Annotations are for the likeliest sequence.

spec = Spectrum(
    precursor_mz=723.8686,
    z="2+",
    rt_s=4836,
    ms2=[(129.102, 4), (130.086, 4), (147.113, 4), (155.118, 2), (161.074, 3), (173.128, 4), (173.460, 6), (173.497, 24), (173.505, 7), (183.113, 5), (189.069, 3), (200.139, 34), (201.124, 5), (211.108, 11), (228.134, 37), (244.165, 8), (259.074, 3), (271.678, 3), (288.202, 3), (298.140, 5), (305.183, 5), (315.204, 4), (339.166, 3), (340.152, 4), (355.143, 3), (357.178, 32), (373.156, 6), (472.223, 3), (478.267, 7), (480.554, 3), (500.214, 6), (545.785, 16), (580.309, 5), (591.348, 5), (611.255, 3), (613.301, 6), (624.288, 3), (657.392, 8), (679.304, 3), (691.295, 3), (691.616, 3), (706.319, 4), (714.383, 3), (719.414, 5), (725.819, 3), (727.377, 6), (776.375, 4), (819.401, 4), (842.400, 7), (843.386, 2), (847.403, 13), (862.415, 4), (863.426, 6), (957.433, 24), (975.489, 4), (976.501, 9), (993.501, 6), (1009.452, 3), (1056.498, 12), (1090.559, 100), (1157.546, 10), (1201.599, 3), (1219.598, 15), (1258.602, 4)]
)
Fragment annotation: y1+ +K = 147.113 | y2+ +P = 244.165 | y3+ +A = 315.204 | y4+ +Y = 478.267 | y5+ +I = 591.348 | y6+ +Q = 719.414 | y8+ +C[Carboxymethyl]L = 993.501 | y9+ +P = 1090.559 | y9++ = 545.785 | y10+ +E = 1219.598 | b2+ +NL = 228.134 | b3+ +E = 357.178 | y1-H2O+ = 129.102 | y1-NH3+ = 130.086 | y10-H2O+ = 1201.599 | b2-NH3+ = 211.108 | b3-H2O+ = 339.166 | b3-NH3+ = 340.152 | a2+ = 200.139 | internal PC[Carboxymethyl] = 259.074 | internal PC[Carboxymethyl]LQ = 500.214 | internal PC[Carboxymethyl]LQI = 613.301
Sequences that fit: {"NLEPC[Carboxymethyl]LQIYAPK": "confident"}
Modifications: carboxymethylation on C5
Elemental formula: C65H103N15O20S
Calculated monoisotopic mass: 1445.7225 Da
Error: +0.1 ppm
Bonds covered: 9 of 11
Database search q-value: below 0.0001
Measured neutral mass: 1445.723 Da
Stretches of unproven order: N1-L2, C5-L6

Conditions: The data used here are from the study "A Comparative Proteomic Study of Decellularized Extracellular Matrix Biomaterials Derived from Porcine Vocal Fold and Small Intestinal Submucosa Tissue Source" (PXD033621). The specimen is from Sus scrofa. Sample details: material: vocal fold; treatment: decellularized. Protease used: trypsin. Mass spectrometer used: Orbitrap Fusion.